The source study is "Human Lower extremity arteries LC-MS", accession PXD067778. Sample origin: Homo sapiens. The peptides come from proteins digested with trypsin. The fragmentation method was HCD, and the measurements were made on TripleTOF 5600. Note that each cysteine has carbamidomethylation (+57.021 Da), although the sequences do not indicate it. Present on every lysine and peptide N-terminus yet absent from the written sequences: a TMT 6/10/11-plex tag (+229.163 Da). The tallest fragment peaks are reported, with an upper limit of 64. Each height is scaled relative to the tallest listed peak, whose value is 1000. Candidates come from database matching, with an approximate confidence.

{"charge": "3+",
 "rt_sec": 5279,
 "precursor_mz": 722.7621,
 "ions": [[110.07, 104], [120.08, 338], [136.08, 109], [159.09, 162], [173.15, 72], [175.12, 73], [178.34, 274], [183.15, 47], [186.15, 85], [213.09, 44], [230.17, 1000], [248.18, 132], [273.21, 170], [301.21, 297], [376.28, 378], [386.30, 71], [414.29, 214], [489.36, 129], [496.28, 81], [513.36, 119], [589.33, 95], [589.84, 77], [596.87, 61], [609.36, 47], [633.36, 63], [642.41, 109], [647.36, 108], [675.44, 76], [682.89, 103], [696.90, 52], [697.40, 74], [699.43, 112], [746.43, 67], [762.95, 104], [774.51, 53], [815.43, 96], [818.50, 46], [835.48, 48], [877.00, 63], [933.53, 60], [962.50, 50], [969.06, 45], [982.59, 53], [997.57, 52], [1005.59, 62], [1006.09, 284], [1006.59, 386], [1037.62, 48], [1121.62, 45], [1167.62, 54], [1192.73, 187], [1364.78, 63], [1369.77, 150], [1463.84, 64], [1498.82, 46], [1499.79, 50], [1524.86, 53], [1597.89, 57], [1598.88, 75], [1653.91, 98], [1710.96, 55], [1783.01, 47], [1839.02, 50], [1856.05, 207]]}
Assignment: none found
Observed mass: 2165.264 Da